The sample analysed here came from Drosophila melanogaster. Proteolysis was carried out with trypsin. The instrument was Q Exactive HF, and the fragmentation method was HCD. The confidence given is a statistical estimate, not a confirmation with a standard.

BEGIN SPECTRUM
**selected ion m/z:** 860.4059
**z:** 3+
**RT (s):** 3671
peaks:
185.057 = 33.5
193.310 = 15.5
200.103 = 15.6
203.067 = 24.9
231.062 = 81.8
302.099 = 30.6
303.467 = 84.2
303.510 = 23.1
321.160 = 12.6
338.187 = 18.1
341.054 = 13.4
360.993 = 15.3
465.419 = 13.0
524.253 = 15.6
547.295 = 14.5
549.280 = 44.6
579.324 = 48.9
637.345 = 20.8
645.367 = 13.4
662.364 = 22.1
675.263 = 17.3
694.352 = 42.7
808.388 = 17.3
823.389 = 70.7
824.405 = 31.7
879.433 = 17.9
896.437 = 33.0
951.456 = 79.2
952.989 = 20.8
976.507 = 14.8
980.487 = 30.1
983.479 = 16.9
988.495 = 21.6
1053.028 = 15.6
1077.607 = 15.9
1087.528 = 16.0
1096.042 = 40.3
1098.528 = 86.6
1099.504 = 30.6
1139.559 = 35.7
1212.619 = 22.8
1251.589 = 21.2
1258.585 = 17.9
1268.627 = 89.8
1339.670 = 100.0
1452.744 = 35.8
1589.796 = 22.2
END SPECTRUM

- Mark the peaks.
  338.187 y2 +YR | 579.324 y4 +QL | 694.352 y5 +D | 823.389 y6 +E | 951.456 y7 +Q | 1098.528 y8 +F | 1268.627 y10 +GL | 1339.670 y11 +A | 1452.744 y12 +L | 1589.796 y13 +H | 896.437 y15++ +SD | 952.989 y16++ +L | 988.495 y17++ +A | 1096.042 y19++ +SQ | 1139.559 y20++ +S | 231.062 b2 +DD | 302.099 b3 +A | 675.263 b7 | 321.160 y2-NH3 | 1251.589 y10-NH3 | 1087.528 y19-NH3++ | 203.067 a2 | 200.103 internal-QA

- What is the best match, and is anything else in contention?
  DDASSQALSDHLAGLFQEDQLYR (almost certain, 99%)

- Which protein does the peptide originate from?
  Glucose-6-phosphate 1-dehydrogenase (G6pd, P12646), residues 180 to 202.

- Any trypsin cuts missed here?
  No site was missed.